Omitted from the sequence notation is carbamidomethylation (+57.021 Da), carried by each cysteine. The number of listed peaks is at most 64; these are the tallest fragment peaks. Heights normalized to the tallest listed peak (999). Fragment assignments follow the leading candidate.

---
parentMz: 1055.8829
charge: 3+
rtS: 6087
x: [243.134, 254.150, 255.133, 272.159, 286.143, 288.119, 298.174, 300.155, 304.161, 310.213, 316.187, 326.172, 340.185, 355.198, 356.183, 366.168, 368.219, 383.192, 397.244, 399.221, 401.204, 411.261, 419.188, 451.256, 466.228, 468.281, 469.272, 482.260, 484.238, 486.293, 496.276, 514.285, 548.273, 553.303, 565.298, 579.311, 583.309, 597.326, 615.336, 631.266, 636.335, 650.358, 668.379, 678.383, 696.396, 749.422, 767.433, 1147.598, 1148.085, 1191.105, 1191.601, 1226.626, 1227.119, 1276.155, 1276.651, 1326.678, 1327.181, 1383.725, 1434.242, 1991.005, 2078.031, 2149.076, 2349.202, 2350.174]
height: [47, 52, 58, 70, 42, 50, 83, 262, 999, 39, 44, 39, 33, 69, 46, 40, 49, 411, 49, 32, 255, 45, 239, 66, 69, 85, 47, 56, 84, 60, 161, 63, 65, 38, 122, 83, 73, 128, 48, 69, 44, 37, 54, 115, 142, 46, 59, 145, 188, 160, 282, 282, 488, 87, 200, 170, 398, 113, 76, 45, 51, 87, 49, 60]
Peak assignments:
ion	m/z
y2	304.161
y3	419.188
y5	631.266
y21²⁺	1191.105
y22²⁺	1226.626
y23²⁺	1276.155
y24²⁺	1326.678
b3	300.155
b4	401.204
b5	514.285
b6	615.336
b4-H2O	383.192
b5-H2O	496.276
b6-H2O	597.326
b7-H2O	696.396
b8-H2O	767.433
a3	272.159
a5	486.293
internal EL	243.134
internal SPI	298.174
internal TLT	316.187
internal PIE	340.185
internal VASP	355.198
internal EVAV	399.221
y21²⁺+i	1191.601
y22²⁺+i	1227.119
y23²⁺+i	1276.651
y24²⁺+i	1327.181
Best match: GELTLTVASPIEVAVEENQVLVSRPDDER (good, 90%)
Mass error: +2.1 ppm
Matched intensity: 69%
Backbone bonds with an ion: 9 of 28
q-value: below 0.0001
Protein match: Large ribosomal subunit protein uL6 (rplF, A0AAD3X3L4)
Residues: 31-59
Precursor neutral mass: 3164.627 Da

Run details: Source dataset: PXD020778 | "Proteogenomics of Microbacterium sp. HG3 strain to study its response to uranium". The biological source of the sample is Microbacterium sp. The sample: strain: HG3. The peptides result from digestion with trypsin. The experiment used Q Exactive HF as its mass spectrometer.